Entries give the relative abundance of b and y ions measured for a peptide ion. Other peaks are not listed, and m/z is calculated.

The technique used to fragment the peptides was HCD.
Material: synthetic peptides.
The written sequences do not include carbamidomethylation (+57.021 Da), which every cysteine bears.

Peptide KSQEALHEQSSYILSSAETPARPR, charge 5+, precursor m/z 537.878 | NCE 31
175.119	4	y1
216.134	1	b2
272.172	4	y2
298.685	4	y5²⁺
349.209	11	y6²⁺
413.730	6	y7²⁺
449.249	16	y8²⁺
462.233	2	b8²⁺
492.765	31	y9²⁺
526.262	10	b9²⁺
536.281	100	y10²⁺
538.942	2	b14³⁺
544.273	1	b5
569.778	7	b10²⁺
588.308	1	y16³⁺
592.823	48	y11²⁺
613.294	17	b11²⁺
649.365	4	y12²⁺
657.357	3	b6
694.826	29	b12²⁺
697.410	2	y6
751.368	15	b13²⁺
794.416	3	b7
923.458	3	b8

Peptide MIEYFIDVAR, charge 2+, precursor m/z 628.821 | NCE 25
175.119	2	y1
245.132	39	b2
246.156	3	y2
345.224	6	y3
360.706	2	y6²⁺
374.174	26	b3
460.251	16	y4
506.759	1	y8²⁺
537.238	6	b4
563.301	3	y9²⁺
573.336	23	y5
684.306	4	b5
720.404	41	y6
883.467	49	y7
1012.510	100	y8
1125.594	8	y9

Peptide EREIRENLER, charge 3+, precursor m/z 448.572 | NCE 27
175.119	35	y1
286.151	7	b2
304.162	7	y2
342.693	8	b5²⁺
407.214	5	b6²⁺
408.720	11	y6²⁺
415.194	30	b3
417.246	5	y3
464.236	8	b7²⁺
465.262	100	y7²⁺
520.778	17	b8²⁺
528.278	2	b4
529.783	25	y8²⁺
531.289	6	y4
585.299	40	b9²⁺
660.331	6	y5

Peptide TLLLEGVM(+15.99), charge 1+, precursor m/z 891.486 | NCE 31
166.053	93	y1
215.139	78	b2
265.122	36	y2
322.143	27	y3
328.223	100	b3
441.307	19	b4
451.186	26	y4
564.270	20	y5

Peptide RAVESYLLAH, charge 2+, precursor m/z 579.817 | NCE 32
156.077	100	y1
227.114	41	y2
340.198	10	y3
410.222	5	b7²⁺
453.282	2	y4
456.257	3	b4
466.764	3	b8²⁺
543.289	5	b5
706.352	27	b6
819.436	44	b7
932.520	49	b8
1003.557	72	b9

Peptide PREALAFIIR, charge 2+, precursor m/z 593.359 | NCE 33
175.119	100	y1
254.161	24	b2
544.832	20	y9²⁺
619.393	27	y5
638.362	19	b6
732.477	19	y6
785.430	71	b7
803.514	37	y7
898.515	76	b8
932.556	75	y8
1011.599	42	b9

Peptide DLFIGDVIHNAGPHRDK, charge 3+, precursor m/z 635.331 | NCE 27
229.118	30	b2
376.187	25	b3
489.271	2	b4
516.260	5	y9²⁺
572.802	5	y10²⁺
622.336	8	y11²⁺
652.353	1	y5
679.850	7	y12²⁺
708.361	100	y13²⁺
709.374	30	y6
764.903	67	y14²⁺
780.411	2	y7
838.437	57	y15²⁺
894.454	3	y8
1031.513	3	y9

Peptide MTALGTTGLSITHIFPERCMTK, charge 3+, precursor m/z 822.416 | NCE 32
147.113	26	y1
233.095	46	b2
304.133	36	b3
695.333	14	y5
710.347	17	y11²⁺
772.911	12	b15²⁺
810.405	17	y13²⁺
895.458	51	y15²⁺
921.428	62	y7
945.982	34	y16²⁺
996.506	35	y17²⁺
1025.016	100	y18²⁺
1068.496	79	y8
1081.558	36	y19²⁺
1117.077	32	y20²⁺
1181.581	34	y9
1318.640	18	y10
1419.687	42	y11

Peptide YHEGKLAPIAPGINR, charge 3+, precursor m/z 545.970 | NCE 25
278.664	57	y5²⁺
301.130	28	b2
314.182	11	y6²⁺
400.208	11	b7²⁺
419.251	35	y8²⁺
430.172	7	b3
448.735	15	b8²⁺
454.769	4	y9²⁺
459.267	11	y4
505.277	24	b9²⁺
540.795	54	b10²⁺
556.320	100	y5
603.870	6	y12²⁺
615.289	2	b5
627.357	37	y6
668.391	22	y13²⁺
728.373	4	b6
740.441	7	y7
799.410	20	b7
837.494	17	y8
908.531	2	y9
1009.547	4	b9
1080.584	9	b10

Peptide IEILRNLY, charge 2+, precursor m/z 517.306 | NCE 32
182.081	27	y1
243.134	42	b2
295.165	2	y2
356.218	3	b3
565.309	10	y4
625.403	2	b5
678.393	33	y5
739.446	16	b6
791.477	100	y6
852.530	6	b7
920.520	48	y7

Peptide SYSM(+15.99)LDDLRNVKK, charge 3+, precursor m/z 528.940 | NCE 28
147.113	6	y1
251.103	14	b2
275.208	2	y2
338.135	2	b3
379.256	14	y6²⁺
436.769	2	y7²⁺
494.283	4	y8²⁺
550.825	9	y9²⁺
624.342	9	y10²⁺
667.858	100	y11²⁺
749.390	3	y12²⁺

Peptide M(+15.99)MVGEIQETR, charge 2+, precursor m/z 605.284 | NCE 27
175.119	3	y1
276.167	7	y2
279.083	36	b2
378.152	45	b3
405.209	6	y3
435.173	2	b4
466.246	4	y8²⁺
533.268	13	y4
564.216	3	b5
646.352	14	y5
677.300	2	b6
775.394	7	y6
832.416	100	y7
931.484	62	y8
1062.525	8	y9

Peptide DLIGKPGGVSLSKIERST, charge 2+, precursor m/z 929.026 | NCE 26
229.118	45	b2
342.202	36	b3
363.199	8	y3
399.224	24	b4
492.241	6	y4
527.319	13	b5
605.325	4	y5
624.372	4	b6
665.870	21	y13²⁺
681.393	2	b7
729.917	19	y14²⁺
733.420	2	y6
758.428	45	y15²⁺
814.970	30	y16²⁺
820.452	7	y7
825.981	8	b16²⁺
837.483	5	b9
869.497	10	b17²⁺
871.512	39	y17²⁺
924.515	2	b10
933.536	3	y8
1020.568	10	y9
1037.599	2	b11
1119.637	2	y10
1176.658	3	y11
1233.680	4	y12
1330.733	100	y13
1515.849	1	y15